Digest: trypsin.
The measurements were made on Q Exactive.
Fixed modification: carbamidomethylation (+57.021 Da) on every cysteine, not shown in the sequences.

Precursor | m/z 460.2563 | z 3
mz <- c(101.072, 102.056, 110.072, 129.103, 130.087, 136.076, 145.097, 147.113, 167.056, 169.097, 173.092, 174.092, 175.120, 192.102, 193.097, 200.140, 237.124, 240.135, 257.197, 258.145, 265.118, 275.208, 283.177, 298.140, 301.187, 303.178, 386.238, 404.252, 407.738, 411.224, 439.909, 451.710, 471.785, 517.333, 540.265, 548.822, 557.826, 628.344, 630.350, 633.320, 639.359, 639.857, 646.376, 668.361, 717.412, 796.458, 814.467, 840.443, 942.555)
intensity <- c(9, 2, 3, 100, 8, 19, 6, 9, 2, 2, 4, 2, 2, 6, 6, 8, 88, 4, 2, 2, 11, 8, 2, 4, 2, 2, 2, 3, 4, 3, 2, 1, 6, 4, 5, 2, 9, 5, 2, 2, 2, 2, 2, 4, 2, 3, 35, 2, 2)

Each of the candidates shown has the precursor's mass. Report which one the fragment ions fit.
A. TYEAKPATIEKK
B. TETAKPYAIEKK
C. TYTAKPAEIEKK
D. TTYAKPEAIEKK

TYTAKPAEIEKK, listed as C.

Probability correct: 0.99
Peaks accounted for: 147.113 (y1); 275.208 (y2); 404.252 (y3); 517.333 (y4); 646.376 (y5); 717.412 (y6); 814.467 (y7); 407.738 (y7++); 942.555 (y8); 471.785 (y8++); 557.826 (y10++); 639.359 (y11++); 265.118 (b2); 129.103 (y1-H2O); 130.087 (y1-NH3); 257.197 (y2-H2O); 386.238 (y3-H2O); 796.458 (y7-H2O); 548.822 (y10-H2O++); 630.350 (y11-H2O++); 237.124 (a2); 145.097 (internal-TA-CO); 169.097 (internal-PA); 173.092 (internal-TA); 200.140 (internal-AK); 240.135 (internal-EK-H2O); 258.145 (internal-EK); 283.177 (internal-TAK-H2O); 298.140 (internal-PAE); 301.187 (internal-TAK); 411.224 (internal-PAEI); 540.265 (internal-PAEIE); 668.361 (internal-PAEIEK); 102.056 (imm E); 136.076 (imm Y); 639.857 (y11++ 13C)